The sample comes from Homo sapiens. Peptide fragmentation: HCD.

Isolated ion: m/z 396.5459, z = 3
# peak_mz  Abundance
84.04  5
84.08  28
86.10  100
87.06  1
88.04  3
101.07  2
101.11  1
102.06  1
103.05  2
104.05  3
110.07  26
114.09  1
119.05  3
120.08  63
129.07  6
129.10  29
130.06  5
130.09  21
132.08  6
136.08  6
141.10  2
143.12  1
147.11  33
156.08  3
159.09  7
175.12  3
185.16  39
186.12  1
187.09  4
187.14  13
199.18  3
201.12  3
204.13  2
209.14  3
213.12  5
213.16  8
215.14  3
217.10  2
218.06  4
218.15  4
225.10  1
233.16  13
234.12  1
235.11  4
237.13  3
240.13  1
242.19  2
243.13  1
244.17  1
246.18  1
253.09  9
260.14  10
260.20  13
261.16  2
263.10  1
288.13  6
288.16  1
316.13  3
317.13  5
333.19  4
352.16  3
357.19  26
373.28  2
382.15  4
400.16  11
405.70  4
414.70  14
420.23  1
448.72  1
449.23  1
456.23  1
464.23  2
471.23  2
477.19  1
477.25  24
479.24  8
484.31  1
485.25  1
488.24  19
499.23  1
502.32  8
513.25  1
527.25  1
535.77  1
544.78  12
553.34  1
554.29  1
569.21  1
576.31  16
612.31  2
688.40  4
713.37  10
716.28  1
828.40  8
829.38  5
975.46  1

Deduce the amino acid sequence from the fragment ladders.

The precursor at m/z 396.5459 with charge 3+ has a neutral mass of 1186.616 Da.

y series, reading in from the C-terminus, initial value water plus a proton (19.018):
y1 147.11: +128.09 = K
y2 260.20: +113.09 = L/I
y3 420.23: +160.03 = C(+57.02)
y4 477.25: +57.02 = G
y5 576.31: +99.06 = V
y6 713.37: +137.06 = H
y7 828.40: +115.03 = D
y8 975.46: +147.06 = F
Step from the final y ion to the whole peptide (MH+): 212.16 = a gap consistent with L/I + V

b-ion ladder, read starting at the N-terminus, from a single proton (1.007):
b2 213.16: +212.15 = a gap consistent with L/I + V
b(n) 612.31: +399.15 = an unassigned stretch

So far the sequence reads [gap 212.15]FDHVGC(+57.02)LK, with masses in place of the unread parts. Read L as L or I.

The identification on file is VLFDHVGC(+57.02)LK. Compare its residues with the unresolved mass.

212.15 = VL (calculated 212.152)
The whole peptide comes to 1186.617 Da, against 1186.616 measured.

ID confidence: confident, 99%
Fragment matches: 84.08: K-NH3 immonium, 86.10: L/I immonium, 88.04: D immonium, 101.11: K immonium, 110.07: H immonium, 120.08: F immonium, 129.10: y1-H2O, 130.09: y1-NH3, 147.11: y1, 185.16: a2, 209.14: internal HV-CO, 213.16: b2, 218.06: internal GC(+57.02), 225.10: internal DH-CO, 233.16: internal LF-CO, 235.11: internal FD-CO, 237.13: internal HV, 242.19: y2-H2O, 253.09: internal DH, 260.20: y2, 261.16: internal LF, 263.10: internal FD, 317.13: internal VGC(+57.02), 352.16: internal DHV, 357.19: y6++, 400.16: internal FDH, 405.70: y7-H2O++, 414.70: y7++, 420.23: y3, 477.25: y4, 479.24: y8-H2O++, 488.24: y8++, 499.23: internal FDHV, 513.25: internal LFDH, 535.77: y9-H2O++, 544.78: y9++, 576.31: y5, 612.31: b5, 713.37: y6, 828.40: y7, 975.46: y8